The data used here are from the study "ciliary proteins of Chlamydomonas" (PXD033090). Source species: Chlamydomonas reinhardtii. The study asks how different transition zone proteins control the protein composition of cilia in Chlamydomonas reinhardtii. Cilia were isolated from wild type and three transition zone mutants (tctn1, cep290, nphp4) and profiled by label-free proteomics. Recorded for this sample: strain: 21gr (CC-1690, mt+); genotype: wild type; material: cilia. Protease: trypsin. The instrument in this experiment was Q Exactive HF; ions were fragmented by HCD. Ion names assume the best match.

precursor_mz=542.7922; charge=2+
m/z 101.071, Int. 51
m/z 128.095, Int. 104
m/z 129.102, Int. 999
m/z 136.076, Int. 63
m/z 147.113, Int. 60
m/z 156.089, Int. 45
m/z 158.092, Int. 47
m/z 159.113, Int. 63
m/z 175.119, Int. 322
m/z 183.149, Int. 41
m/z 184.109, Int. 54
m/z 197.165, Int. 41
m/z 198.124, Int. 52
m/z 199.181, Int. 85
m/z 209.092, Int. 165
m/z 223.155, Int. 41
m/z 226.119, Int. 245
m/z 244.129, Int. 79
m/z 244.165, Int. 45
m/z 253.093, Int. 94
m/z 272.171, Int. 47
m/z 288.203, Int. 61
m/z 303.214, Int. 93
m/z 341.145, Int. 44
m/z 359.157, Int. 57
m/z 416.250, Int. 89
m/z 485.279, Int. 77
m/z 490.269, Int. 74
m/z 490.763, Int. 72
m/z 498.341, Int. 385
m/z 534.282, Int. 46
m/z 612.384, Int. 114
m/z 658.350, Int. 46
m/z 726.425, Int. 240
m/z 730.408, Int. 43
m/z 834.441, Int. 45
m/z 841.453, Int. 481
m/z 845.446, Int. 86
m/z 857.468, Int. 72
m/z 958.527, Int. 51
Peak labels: 175.119: y1 +R | 288.203: y2 +L | 498.341: y4 +PL | 612.384: y5 +N | 726.425: y6 +N | 841.453: y7 +D | 485.279: y8++ +K | 244.129: b2 +DK | 359.157: b3 +D | 158.092: y1-NH3 | 226.119: b2-H2O | 341.145: b3-H2O | 534.282: parent-NH3++
Possible peptides:
1. DKDNNPLLR (prob. 99%)
Error: +2.4 ppm
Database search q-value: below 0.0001
Organism: Chlamydomonas reinhardtii
Precursor neutral mass: 1083.570 Da